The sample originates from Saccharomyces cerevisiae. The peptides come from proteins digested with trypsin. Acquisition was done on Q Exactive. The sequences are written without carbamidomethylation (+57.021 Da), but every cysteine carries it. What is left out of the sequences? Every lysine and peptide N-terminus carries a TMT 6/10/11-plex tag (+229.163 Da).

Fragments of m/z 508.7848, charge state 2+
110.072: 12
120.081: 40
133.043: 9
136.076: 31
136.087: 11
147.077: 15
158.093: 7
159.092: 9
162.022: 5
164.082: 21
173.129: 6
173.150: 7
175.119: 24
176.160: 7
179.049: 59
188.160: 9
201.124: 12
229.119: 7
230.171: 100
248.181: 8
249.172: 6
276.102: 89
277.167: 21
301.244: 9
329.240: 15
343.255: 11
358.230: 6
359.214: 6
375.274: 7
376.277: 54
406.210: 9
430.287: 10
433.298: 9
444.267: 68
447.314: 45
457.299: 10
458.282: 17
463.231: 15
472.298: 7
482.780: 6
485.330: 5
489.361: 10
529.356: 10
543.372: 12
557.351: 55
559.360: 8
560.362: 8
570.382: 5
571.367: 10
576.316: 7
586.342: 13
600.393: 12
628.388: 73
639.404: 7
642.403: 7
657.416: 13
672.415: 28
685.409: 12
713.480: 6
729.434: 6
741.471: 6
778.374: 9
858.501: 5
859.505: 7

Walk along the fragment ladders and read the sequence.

Precursor m/z 508.7848 at 2+ works out to 1015.555 Da neutral mass.

The b-ion series, read from the N-terminus, with a start of 1.007 (one proton):
b1 329.240: +328.233 = V with the terminal +229.16
b2 444.267: +115.027 = D
b3 557.351: +113.084 = L/I
b4 628.388: +71.037 = A
b5 741.471: +113.083 = L/I
Interval from the last b ion to the full peptide (MH+ less H2O): 257.08 = a gap that could be C(+57.02) + P

Sequence with mass gaps: VDLAL[gap 257.08]. L stands for leucine or isoleucine, which have the same mass.

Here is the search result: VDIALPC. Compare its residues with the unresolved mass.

PC(cam) accounts for the 257.08 gap (calc. 257.083).
The whole peptide comes to 1015.558 Da, against 1015.555 measured.

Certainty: secure
Ions assigned: 179.049: y1, 276.102: y2, 329.240: b1, 444.267: b2, 557.351: b3, 628.388: b4, 741.471: b5, 301.244: a1, 529.356: a3, 600.393: a4, 713.480: a5, 133.043: imm. C(cam), 230.171: whole tag